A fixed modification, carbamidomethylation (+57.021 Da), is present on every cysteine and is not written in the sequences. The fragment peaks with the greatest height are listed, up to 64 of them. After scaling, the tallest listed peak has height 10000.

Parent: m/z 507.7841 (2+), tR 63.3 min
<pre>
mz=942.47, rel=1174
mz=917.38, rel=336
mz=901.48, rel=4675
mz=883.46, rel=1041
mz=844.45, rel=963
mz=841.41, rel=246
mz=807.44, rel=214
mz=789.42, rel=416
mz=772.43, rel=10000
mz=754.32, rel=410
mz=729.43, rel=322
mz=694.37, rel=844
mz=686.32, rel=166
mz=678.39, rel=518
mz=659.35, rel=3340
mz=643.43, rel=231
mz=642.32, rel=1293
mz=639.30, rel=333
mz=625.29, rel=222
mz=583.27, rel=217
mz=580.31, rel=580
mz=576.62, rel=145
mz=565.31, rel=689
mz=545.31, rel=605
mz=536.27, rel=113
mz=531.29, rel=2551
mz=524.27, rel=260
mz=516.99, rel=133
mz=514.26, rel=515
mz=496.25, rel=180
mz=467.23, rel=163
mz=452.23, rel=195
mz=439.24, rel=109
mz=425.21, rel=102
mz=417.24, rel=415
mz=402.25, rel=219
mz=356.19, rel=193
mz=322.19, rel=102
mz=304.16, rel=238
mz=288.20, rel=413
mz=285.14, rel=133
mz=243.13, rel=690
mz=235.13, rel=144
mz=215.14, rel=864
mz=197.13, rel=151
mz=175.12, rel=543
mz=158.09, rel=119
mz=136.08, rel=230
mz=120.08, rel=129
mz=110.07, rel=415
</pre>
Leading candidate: LELQNIER
How sure: 0.99
Elemental formula: C43H75N13O15
Monoisotopic mass: 1013.5506 Da
Share of listed intensity explained: 71%
Residues the ladder does not order: none
Annotated peaks: {"y1": 175.12, "y2": 304.16, "y3": 417.24, "y4": 531.29, "y5": 659.35, "y6": 772.43, "y7": 901.48, "b2": 243.13, "y1-NH3": 158.09, "y4-NH3": 514.26, "y5-NH3": 642.32, "y7-H2O": 883.46, "b5-H2O": 580.31, "a2": 215.14, "int. LQN": 356.19}

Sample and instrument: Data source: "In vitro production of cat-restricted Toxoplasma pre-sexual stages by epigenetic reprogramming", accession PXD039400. Species in the dataset: Homo sapiens and Toxoplasma gondii RH. Recorded for this sample: strain: RH AP2XII-1 mAID / AP2XI-2 mAID; material: infected human foreskin fibroblast cells; genotype: AP2XII-1 and AP2XI-2 conditional double knockdown (auxin-inducible degron); treatment: indole-3-acetic acid (AP2 depletion); time: 48 h; medium: DMEM with 10% fetal bovine serum. Enzyme: trypsin. Spectra were acquired on Q Exactive HF.